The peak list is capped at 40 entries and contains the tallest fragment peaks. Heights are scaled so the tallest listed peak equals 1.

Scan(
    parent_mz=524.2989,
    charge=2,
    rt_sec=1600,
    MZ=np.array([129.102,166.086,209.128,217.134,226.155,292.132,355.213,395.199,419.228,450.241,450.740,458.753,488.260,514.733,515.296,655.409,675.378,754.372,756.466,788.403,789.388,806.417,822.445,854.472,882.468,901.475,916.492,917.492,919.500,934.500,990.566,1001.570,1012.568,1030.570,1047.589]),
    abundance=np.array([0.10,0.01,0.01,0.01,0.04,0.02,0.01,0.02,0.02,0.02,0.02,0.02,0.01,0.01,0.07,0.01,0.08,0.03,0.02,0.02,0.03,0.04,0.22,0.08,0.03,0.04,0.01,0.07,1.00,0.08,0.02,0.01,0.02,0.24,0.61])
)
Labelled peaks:
- b2-NH3, 209.13
- b2, 226.16
- b3-H2O, 355.21
- b8-NH3^2, 450.24
- b8-NH3^2 M+1, 450.74
- b8^2, 458.75
- int. PFSR, 488.26
- p-H2O^2, 515.30
- y6, 675.38
- y7, 822.45
- b8, 916.49
- y8, 919.50
- p, 1047.59
Potential peptides:
- KPFSRVSNL	90%
PTMs: none
Formula: C47H78N14O13
Monoisotopic mass: 1046.5873 Da
Precursor error: -3.8 ppm
Intensity explained: 69%
Bonds covered: 4 of 8
Source protein: Zinc finger protein 16 (ZNF16, P17020)

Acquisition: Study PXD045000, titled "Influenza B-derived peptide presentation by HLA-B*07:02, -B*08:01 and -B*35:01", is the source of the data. The material is from Homo sapiens. Sample conditions: strain: C1R.B*07:02; material: B-lymphoblastoid cells; genotype: transfected with HLA-B*07:02; treatment: uninfected; extract: HLA class I peptides immunopurified with W6/32 antibody; fraction: pool 4. Keep in mind that nobody digested this sample with a protease before measuring it. Data acquired on Q Exactive.